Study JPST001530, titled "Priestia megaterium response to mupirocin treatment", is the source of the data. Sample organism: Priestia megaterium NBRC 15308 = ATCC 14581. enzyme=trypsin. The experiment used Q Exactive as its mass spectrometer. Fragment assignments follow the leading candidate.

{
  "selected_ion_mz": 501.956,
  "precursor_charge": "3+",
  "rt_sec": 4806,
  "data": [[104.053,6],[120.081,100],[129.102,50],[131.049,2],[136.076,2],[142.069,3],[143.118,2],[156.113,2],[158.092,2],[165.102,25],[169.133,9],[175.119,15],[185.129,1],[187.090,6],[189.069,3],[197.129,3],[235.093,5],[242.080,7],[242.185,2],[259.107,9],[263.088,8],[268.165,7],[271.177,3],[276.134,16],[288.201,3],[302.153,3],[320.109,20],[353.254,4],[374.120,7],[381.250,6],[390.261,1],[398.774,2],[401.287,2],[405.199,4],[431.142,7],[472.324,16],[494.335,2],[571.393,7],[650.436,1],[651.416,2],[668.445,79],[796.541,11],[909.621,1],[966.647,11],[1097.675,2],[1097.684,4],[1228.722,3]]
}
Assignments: {"120.08": "imm(F)", "668.45": "y6", "320.11": "int MMG", "276.13": "b2", "472.32": "y4", "175.12": "y1", "966.65": "y9", "796.54": "y7", "259.11": "b2-NH3", "169.13": "int PV-CO", "263.09": "int MM", "268.17": "int PVA", "571.39": "y5", "104.05": "imm(M)", "381.25": "int PVAI", "235.09": "int MM-CO", "1097.68": "y10", "197.13": "int PV", "271.18": "y2-NH3", "302.15": "int MGL", "189.07": "int MG", "288.20": "y2", "1228.72": "y11", "398.77": "y7²⁺", "651.42": "y6-NH3", "242.19": "int LK", "158.09": "y1-NH3", "401.29": "y3", "494.34": "int PVAIL", "909.62": "y8", "390.26": "y7-NH3²⁺", "185.13": "int AI"}
Shortlist:
  FQMMGLKPVAILR, firm
PTMs: none
Intensity explained: 75%
Bonds covered: 11 of 12
Observed mass: 1502.846 Da
Stretches of unproven order: F1-Q2